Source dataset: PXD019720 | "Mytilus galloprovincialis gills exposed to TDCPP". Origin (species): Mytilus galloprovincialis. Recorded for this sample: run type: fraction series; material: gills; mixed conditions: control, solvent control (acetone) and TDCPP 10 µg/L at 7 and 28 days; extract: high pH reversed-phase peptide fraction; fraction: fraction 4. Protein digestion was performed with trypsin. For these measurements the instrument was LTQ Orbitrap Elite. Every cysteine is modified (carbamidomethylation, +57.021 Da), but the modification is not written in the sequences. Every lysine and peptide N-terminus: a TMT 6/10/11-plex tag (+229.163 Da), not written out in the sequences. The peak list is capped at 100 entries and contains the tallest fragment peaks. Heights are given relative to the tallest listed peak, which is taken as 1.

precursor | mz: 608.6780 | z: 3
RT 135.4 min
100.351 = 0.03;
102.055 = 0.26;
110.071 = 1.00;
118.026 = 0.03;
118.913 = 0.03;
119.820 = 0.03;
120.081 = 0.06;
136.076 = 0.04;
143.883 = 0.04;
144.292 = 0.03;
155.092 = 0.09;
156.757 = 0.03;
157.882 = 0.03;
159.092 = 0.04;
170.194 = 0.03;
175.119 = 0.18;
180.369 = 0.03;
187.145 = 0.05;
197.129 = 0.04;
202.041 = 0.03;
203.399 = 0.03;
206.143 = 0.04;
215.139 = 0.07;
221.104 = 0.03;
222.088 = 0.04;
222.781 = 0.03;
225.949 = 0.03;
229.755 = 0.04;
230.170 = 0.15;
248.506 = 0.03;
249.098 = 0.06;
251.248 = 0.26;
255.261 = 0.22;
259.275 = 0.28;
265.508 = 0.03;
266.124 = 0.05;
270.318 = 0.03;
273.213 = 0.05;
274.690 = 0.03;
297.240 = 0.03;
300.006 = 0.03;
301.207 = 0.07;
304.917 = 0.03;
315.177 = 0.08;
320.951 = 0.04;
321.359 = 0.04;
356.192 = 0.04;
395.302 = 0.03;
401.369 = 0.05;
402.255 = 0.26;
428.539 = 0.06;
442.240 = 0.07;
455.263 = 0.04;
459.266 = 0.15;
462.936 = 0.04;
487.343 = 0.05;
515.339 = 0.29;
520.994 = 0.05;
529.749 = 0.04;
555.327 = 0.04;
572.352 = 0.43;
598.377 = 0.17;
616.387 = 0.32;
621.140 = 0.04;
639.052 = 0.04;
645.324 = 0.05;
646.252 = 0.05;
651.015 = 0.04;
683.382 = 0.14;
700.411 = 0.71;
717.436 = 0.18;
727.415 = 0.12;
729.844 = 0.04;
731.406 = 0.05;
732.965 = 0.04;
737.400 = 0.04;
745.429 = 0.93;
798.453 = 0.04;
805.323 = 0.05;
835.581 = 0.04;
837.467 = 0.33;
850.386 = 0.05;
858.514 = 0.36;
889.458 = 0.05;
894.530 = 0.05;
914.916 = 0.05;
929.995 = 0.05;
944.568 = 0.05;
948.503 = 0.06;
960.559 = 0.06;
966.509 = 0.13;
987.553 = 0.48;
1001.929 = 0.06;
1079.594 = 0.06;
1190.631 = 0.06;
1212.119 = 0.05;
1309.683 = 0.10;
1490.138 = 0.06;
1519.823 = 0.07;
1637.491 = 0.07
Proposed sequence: ATITELEHQLNVAR
P(correct): 0.99
PTMs: only the fixed ones
Molecular formula: C76[13C]4H135N22[15N]O25
Error: +1.0 ppm
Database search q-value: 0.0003
Protein: Uncharacterized protein (MGAL_10B070553, A0A8B6DFZ1)
Protein positions: 86-99
Neutral mass: 1823.012 Da
Stretches of unproven order: N11-A13
Peak annotations:
175.119,y1
459.266,y4
572.352,y5
700.411,y6
837.467,y7
966.509,y8
1079.594,y9
1309.683,y11
301.207,b1
402.255,b2
515.339,b3
616.387,b4
745.429,b5
858.514,b6
987.553,b7
683.382,b10²⁺
442.240,y4-NH3
555.327,y5-NH3
948.503,y8-H2O
1190.631,y10-H2O
598.377,b4-H2O
727.415,b5-H2O
273.213,a1
487.343,a3
717.436,a5
187.145,int(TI-CO)
197.129,int(TI-H2O)
215.139,int(TI)
266.124,int(HQ)
356.192,int(QLN)
455.263,int(QLNV)
102.055,imm E
110.071,imm H
230.170,cleaved tag